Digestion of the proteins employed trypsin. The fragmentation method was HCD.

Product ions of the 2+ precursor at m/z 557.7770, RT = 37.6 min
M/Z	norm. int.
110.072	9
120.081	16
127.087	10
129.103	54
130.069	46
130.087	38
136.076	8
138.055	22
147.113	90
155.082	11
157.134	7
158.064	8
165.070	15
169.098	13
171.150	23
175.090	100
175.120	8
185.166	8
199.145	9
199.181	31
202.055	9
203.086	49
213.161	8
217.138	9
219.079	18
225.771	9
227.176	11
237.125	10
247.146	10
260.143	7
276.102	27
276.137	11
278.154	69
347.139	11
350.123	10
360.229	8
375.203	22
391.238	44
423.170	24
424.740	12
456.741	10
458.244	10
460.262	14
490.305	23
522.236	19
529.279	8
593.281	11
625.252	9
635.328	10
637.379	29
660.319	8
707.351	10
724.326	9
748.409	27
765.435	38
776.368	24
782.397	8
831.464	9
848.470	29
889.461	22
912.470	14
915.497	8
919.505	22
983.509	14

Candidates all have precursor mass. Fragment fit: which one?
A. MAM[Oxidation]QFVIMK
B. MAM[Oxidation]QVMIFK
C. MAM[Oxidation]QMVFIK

The answer is A. Matched ions (b and y): 13 for A, 8 for B and 8 for C.

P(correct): 99%
Peak assignments: imm(F) (120.08) | y1-H2O (129.10) | y1-NH3 (130.09) | y1 (147.11) | a2 (175.09) | internal-VI-CO (185.17) | b2 (203.09) | internal-VI (213.16) | internal-AM[Oxidation] (219.08) | internal-FV (247.15) | y2-H2O (260.14) | internal-M[Oxidation]Q (276.10) | internal-QF (276.14) | y2 (278.15) | internal-AM[Oxidation]Q (347.14) | b3 (350.12) | internal-FVI (360.23) | internal-QFV (375.20) | y3 (391.24) | internal-M[Oxidation]QF (423.17) | y7-CH4SO++ (424.74) | y7++ (456.74) | y4 (490.31) | internal-M[Oxidation]QFV (522.24) | b5 (625.25) | y5 (637.38) | b6-CH4SO (660.32) | b6 (724.33) | y6-NH3 (748.41) | y6 (765.44) | y7-CH4SO (848.47) | y7 (912.47) | y8-CH4SO (919.51) | y8 (983.51)